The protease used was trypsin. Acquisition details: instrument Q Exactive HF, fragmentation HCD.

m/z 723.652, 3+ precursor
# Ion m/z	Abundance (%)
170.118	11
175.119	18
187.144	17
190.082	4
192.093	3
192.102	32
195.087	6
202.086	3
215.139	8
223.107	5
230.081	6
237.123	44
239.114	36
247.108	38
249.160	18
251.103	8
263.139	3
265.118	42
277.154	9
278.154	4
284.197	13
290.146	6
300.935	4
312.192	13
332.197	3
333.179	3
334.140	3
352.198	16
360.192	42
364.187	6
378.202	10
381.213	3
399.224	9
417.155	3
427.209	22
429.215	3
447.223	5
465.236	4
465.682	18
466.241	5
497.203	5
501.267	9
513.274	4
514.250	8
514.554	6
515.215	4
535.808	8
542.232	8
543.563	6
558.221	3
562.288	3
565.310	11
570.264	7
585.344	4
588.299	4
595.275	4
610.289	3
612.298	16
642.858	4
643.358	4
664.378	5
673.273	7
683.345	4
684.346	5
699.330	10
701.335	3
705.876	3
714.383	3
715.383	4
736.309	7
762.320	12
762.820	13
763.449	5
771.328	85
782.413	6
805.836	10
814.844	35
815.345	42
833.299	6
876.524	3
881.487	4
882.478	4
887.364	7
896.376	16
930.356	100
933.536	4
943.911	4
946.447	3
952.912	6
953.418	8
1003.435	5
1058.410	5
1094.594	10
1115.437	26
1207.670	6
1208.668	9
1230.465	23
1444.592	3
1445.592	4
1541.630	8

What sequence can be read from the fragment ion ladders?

In neutral form, the 3+ precursor at m/z 723.652 has a mass of 2167.934 Da.

y ions, from the C-terminus, starting at water plus a proton (19.018):
y1 175.119: +156.101 = R
y2 290.146: +115.027 = D
y3 427.209: +137.063 = H
y4 542.232: +115.023 = D
y5 673.273: +131.041 = M
y6 833.299: +160.026 = C(+57.02)
y7 930.356: +97.057 = P
y8 1058.410: +128.054 = Q
y9 1115.437: +57.027 = G
y10 1230.465: +115.028 = D
y 1444.592: +214.127 = a mass that would fit L/I + T
Gap from the last y ion to MH+: 724.35 = an unresolved gap

b ions read from the N-terminal end; the starting point is a proton (1.007):
b2 265.118: +264.111 = a mass that would fit T + Y
b3 378.202: +113.084 = L/I

From b 378.202, y 1444.592 and the neutral mass: 347.15 = an unresolved gap

Sequence with mass gaps: <264.111>L<347.15><214.127>DGQPC(+57.02)MDHDR. Each L may be isoleucine.

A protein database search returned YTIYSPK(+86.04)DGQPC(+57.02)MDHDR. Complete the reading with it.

- YT: calculated 264.111, observed 264.111
- YSP: calculated 347.148, observed 347.15
- K(+86.04): calculated 214.132, observed 214.127
Peptide mass: 2167.930 Da (calculated).

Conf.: 90%
Fragment annotation: 175.12 is y1, 187.14 is int(TI-CO), 215.14 is int(TI), 223.11 is int(YS-CO), 237.12 is a2, 247.11 is b2-H2O, 249.16 is int(IY-CO), 251.10 is int(YS), 265.12 is b2, 277.15 is int(IY), 284.20 is int(PK(+86.04)-CO), 290.15 is y2, 312.19 is int(PK(+86.04)), 360.19 is b3-H2O, 364.19 is int(IYS), 378.20 is b3, 381.21 is int(SPK(+86.04)-H2O), 399.22 is int(SPK(+86.04)), 417.16 is y6 2+, 427.21 is y3, 465.24 is int(TIYS), 465.68 is y7 2+, 514.25 is int(SPK(+86.04)D), 542.23 is y4, 558.22 is y9 2+, 562.29 is int(YSPK(+86.04)), 610.29 is b5-H2O, 612.30 is int(PK(+86.04)DGQ), 673.27 is y5, 762.32 is y12-H2O 2+, 762.82 is y12-NH3 2+, 771.33 is y12 2+, 814.84 is y13 2+, 815.35 is y13 2+ isotope, 833.30 is y6, 887.36 is y14-H2O 2+, 896.38 is y14 2+, 930.36 is y7, 943.91 is y15-H2O 2+, 952.91 is y15 2+, 953.42 is y15 2+ isotope, 1003.44 is y16 2+, 1058.41 is y8, 1115.44 is y9, 1230.47 is y10, 1444.59 is y11, 1445.59 is y11 isotope